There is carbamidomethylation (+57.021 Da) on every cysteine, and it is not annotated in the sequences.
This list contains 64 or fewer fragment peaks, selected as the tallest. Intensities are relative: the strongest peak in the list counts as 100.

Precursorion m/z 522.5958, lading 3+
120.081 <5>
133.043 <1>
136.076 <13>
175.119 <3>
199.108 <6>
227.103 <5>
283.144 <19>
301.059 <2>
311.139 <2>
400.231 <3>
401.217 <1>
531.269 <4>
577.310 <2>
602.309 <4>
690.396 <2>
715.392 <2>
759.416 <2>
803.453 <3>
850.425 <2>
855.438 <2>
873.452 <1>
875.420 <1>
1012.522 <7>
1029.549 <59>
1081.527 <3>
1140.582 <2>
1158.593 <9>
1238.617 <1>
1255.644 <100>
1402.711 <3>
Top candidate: FYPEPEVFRPER
Probability correct: 65%
Could also be: YFPEPEVFRPER [25%]
Peak labels (first sequence): 120.081: imm F, 136.076: imm Y, 175.119: y1, 199.108: internal PE-28, 227.103: internal PE, 283.144: a2, 311.139: b2, 401.217: y3, 803.453: y6, 1012.522: y8-17, 1029.549: y8, 1140.582: y9-18, 1158.593: y9, 1238.617: y10-17, 1255.644: y10

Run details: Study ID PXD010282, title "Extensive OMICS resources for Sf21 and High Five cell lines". Organisms in this study: Spodoptera frugiperda and Trichoplusia ni. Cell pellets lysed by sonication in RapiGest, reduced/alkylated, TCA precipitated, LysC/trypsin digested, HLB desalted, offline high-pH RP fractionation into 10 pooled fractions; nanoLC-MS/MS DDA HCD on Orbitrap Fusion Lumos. Experimental condition: strain: High Five; material: cells; extract: tryptic peptides, high pH reversed-phase prefractionated; method: MaxQuant Andromeda peak list, HCD FTMS. The protease here was trypsin. These are deconvoluted peaks, so an ion of higher charge, the precursor included, can appear at its 1+ m/z.